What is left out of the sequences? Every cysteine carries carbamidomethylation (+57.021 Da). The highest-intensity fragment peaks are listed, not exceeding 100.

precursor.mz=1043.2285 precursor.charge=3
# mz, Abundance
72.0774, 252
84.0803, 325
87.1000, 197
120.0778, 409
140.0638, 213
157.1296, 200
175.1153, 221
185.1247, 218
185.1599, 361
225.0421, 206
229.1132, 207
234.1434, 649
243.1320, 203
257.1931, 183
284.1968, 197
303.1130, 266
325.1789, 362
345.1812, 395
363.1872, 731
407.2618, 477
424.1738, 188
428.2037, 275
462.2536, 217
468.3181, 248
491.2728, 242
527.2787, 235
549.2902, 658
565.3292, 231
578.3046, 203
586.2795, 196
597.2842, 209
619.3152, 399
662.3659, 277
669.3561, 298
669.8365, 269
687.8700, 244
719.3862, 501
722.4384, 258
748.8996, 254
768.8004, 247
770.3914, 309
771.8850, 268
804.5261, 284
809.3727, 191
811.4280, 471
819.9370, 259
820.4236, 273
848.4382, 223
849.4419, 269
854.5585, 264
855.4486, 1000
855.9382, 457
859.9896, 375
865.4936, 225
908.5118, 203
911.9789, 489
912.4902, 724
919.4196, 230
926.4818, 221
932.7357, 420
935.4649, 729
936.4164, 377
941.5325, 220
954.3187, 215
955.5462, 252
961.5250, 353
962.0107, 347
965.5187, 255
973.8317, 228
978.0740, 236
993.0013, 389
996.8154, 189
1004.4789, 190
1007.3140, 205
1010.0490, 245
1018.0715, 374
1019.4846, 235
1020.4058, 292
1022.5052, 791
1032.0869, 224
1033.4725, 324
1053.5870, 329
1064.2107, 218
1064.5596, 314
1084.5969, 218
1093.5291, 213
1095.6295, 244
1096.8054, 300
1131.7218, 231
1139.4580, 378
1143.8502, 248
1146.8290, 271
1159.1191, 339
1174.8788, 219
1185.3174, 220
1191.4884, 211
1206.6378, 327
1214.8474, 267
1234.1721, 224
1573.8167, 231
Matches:
  GLGEAVAAAAK[Carbamyl]AAQSAEVAIVLASSEGLSVESK [80%]
Precursor neutral mass: 3126.664 Da
Fragment ions:
855.4486 → b19++
1022.5052 → y10
363.1872 → y3
935.4649 → y9
549.2902 → y5
234.1434 → y2
719.3862 → y7
911.9789 → b20++
811.4280 → b10
345.1812 → y3-H2O
1018.0715 → b22++
961.5250 → b21++
1159.1191 → y23++
1053.5870 → b12
1206.6378 → y12
84.0803 → K-NH3 immonium
1064.5596 → y22-H2O++
770.3914 → b17++
669.3561 → b8
662.3659 → y6
819.9370 → b18++
965.5187 → b11-NH3
527.2787 → b6
848.4382 → y8
462.2536 → y4
1093.5291 → y11
284.1968 → VAI internal
1004.4789 → y10-H2O

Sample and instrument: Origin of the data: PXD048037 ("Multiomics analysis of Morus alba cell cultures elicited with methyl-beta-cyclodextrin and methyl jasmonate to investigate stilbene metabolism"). The sample is from Morus alba. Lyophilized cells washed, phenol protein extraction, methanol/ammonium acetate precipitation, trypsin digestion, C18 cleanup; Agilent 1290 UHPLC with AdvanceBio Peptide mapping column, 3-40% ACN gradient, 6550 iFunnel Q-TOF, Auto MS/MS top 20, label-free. Sample conditions: material: suspension culture cells; extract: total protein, phenol extraction, tryptic digest. The digesting enzyme was trypsin. The mass spectrometer used was 6550 iFunnel Q-TOF LC/MS, with CID as the fragmentation method.